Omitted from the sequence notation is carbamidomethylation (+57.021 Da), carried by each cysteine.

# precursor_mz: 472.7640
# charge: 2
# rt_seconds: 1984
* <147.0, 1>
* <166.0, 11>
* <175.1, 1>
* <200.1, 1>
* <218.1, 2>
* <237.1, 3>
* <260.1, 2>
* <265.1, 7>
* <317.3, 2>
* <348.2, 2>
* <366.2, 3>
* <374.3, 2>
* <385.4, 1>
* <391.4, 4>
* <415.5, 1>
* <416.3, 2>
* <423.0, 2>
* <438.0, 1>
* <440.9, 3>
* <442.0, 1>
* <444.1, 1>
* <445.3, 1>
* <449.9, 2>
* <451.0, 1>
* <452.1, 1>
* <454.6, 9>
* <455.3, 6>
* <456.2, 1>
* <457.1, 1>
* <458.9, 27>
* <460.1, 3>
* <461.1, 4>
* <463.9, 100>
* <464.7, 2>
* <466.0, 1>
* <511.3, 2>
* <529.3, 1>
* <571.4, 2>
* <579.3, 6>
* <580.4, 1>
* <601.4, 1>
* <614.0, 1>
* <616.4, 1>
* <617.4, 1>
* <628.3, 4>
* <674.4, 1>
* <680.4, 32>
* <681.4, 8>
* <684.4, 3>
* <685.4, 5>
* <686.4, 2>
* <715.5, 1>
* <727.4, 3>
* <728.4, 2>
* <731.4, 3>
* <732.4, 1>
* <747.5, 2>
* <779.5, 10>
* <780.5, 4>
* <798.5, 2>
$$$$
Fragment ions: 218.1 y2 +AK; 416.3 y4 +VV; 579.3 y5 +Y; 680.4 y6 +T; 779.5 y7 +V; 166.0 b1 +[Formyl]-H; 265.1 b2 +V; 366.2 b3 +T; 628.3 b5 +YV; 727.4 b6 +V; 348.2 b3-H2O; 237.1 a2; 463.9 prec-H2O++; 580.4 y5 13C; 681.4 y6 13C; 728.4 b6 13C
Candidate: [Formyl]-HVTYVVAK
ID confidence: probable
Other contenders: none
Precursor error: +0.8 ppm | Backbone bonds with an ion: 6 of 7 | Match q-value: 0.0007 | Observed mass: 943.513 Da | Order taken from the database: A7-K8

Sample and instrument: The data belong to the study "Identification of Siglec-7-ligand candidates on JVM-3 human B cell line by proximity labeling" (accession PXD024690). The sample was sourced from Homo sapiens. Recorded for this sample: strain: JVM-3; material: cells; treatment: Siglec-7(R124A)-Fc binding-deficient control bait; extract: streptavidin pull-down of proximity-biotinylated proteins. The enzyme used for digestion was trypsin. The instrument in this experiment was LTQ Orbitrap Elite; ions were fragmented by CID. MS2 resolution: low (0.5 m/z tolerance).